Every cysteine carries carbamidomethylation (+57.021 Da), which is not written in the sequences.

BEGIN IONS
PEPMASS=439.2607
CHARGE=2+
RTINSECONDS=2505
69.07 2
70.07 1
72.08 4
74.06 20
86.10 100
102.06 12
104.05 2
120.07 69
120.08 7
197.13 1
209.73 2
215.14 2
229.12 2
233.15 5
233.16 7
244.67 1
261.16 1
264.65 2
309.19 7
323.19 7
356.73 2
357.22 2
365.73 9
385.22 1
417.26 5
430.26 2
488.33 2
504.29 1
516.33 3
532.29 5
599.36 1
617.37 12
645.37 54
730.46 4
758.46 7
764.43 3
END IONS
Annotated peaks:
72.08  immonium V
74.06  immonium T
86.10  immonium L/I
102.06  y(1)-18
120.07  y(1)
120.08  immonium F
215.14  y(2)-18
229.12  int. VE
233.15  y(2)
233.16  a(2)
261.16  b(2)
323.19  b(5)^2+
385.22  int. RVE
417.26  b(3)
430.26  p-18^2+
488.33  a(4)
516.33  b(4)
532.29  int. FRVE
599.36  y(5)-18
617.37  a(5)
645.37  b(5)
730.46  a(6)
758.46  b(6)
764.43  y(6)
Assignment: LFRVEIT
Confidence in the match: 99%
Elemental formula: C41H68N10O11 | Calculated mass: 876.5069 Da | Intensity explained: 91% | Cleavages seen: 6 of 6 | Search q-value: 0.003 | From protein: Phycobilisome 32.1 kDa linker polypeptide, phycocyanin-associated, rod 1 (cpcC1, P73203) | Protein positions: 238-244 | Taxon: Synechocystis sp. | Cleavage: one end was not made by the enzyme | Stretches of unproven order: none

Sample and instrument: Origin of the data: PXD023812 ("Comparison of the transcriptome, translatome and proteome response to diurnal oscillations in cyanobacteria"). The sample was obtained from Synechocystis sp. PCC 6803 substr. GT-I. The digestion used trypsin. Run on Q Exactive HF, fragmented with HCD.